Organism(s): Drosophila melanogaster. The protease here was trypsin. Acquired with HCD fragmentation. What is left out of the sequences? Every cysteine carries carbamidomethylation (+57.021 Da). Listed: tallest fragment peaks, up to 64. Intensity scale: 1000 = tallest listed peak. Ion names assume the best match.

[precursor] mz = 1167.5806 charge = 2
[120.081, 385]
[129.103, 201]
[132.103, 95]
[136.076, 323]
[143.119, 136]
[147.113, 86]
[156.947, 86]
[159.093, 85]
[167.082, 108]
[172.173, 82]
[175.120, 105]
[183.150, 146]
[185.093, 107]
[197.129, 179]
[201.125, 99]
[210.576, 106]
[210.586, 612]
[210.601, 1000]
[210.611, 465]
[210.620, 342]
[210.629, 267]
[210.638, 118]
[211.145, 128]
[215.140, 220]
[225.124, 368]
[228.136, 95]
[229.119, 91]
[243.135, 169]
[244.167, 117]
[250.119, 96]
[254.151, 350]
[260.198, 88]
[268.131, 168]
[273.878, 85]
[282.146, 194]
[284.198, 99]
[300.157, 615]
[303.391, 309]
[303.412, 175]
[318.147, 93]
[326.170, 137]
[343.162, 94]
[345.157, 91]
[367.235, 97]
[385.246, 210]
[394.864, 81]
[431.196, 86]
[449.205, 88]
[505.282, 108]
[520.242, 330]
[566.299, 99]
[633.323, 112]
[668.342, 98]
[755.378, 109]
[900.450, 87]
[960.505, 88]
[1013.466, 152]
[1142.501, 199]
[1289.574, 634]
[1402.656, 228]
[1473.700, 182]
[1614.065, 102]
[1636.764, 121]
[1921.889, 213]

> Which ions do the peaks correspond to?
147.113 -> y1 +K | 260.198 -> y2 +I | 505.282 -> y4 +NM | 668.342 -> y5 +Y | 755.378 -> y6 +S | 1013.466 -> y8 +EE | 1142.501 -> y9 +E | 1289.574 -> y10 +F | 1402.656 -> y11 +I | 1473.700 -> y12 +A | 1636.764 -> y13 +Y | 1921.889 -> y16 +PST | 243.135 -> b2 +EL | 300.157 -> b3 +G | 129.103 -> y1-H2O | 225.124 -> b2-H2O | 282.146 -> b3-H2O | 215.140 -> a2 | 284.198 -> internal LGL | 449.205 -> internal PSTY | 520.242 -> internal PSTYA | 633.323 -> internal PSTYAI | 120.081 -> imm. F | 136.076 -> imm. Y

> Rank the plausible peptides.
ELGLPSTYAIFEEESYNMIK (90%)